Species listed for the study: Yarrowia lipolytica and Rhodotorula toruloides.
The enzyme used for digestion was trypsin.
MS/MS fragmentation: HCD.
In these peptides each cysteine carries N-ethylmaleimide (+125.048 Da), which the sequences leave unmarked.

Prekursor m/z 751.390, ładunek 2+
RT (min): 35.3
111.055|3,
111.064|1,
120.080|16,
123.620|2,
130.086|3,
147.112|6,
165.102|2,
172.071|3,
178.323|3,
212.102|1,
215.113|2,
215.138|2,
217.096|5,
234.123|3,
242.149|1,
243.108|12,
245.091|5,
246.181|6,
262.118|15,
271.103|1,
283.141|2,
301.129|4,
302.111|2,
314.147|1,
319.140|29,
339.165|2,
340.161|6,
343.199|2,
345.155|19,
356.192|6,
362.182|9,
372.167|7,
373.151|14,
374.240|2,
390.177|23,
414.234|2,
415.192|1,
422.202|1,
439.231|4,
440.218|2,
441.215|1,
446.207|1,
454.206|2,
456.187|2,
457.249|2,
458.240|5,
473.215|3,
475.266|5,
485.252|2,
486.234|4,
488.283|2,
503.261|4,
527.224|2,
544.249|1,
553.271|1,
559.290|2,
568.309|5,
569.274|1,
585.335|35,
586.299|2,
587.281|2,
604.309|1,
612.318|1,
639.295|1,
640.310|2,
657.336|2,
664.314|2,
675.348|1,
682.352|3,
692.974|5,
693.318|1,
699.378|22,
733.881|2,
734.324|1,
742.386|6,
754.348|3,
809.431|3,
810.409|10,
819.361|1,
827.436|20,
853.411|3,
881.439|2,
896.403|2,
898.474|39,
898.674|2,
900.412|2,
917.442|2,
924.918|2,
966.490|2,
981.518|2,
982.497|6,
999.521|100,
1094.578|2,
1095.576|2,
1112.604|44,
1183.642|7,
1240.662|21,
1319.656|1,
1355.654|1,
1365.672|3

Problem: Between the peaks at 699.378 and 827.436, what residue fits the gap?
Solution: A difference of 128.058 is observed; it matches glutamine (Q), residue mass 128.059.

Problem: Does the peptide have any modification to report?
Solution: No reportable modification.

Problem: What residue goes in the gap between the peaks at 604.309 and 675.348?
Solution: The distance between the peaks is 71.039, which fits the residue mass of alanine (A), 71.037.

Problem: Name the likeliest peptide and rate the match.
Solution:
- FNGAITAQNPNQVK, high, 98%

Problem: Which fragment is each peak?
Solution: 147.112 y1 +K, 246.181 y2 +V, 374.240 y3 +Q, 488.283 y4 +N, 585.335 y5 +P, 699.378 y6 +N, 827.436 y7 +Q, 898.474 y8 +A, 999.521 y9 +T, 1112.604 y10 +I, 1183.642 y11 +A, 1240.662 y12 +G, 262.118 b2 +FN, 319.140 b3 +G, 390.177 b4 +A, 503.261 b5 +I, 604.309 b6 +T, 675.348 b7 +A, 917.442 b9 +QN, 130.086 y1-NH3, 568.309 y5-NH3, 682.352 y6-NH3, 810.409 y7-NH3, 881.439 y8-NH3, 981.518 y9-H2O, 982.497 y9-NH3, 1095.576 y10-NH3, 612.318 y12-NH3++, 245.091 b2-NH3, 301.129 b3-H2O, 302.111 b3-NH3, 372.167 b4-H2O, 373.151 b4-NH3, 485.252 b5-H2O, 486.234 b5-NH3, 586.299 b6-H2O, 587.281 b6-NH3, 657.336 b7-H2O, 900.412 b9-NH3, 234.123 a2, 362.182 a4, 475.266 a5, 742.386 precursor-H2O++, 172.071 int. NG, 212.102 int. NP, 215.113 int. QN-CO, 215.138 int. IT, 242.149 int. GAI, 243.108 int. QN, 314.147 int. AQN, 340.161 int. QNP, 343.199 int. GAIT, 356.192 int. NGAI, 414.234 int. ITAQ, 415.192 int. TAQN, 439.231 int. PNQV, 454.206 int. QNPN, 120.080 imm(F)

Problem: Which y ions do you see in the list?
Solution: y1, y2, y3, y4, y5, y6, y7, y8, y9, y10, y11 and y12.

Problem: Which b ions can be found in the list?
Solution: b2, b3, b4, b5, b6, b7 and b9.

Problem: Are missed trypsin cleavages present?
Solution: Missed sites: 0.

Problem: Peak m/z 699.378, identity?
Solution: m/z 699.378, ion y6, the last 6 residues (NPNQVK), charge 1+.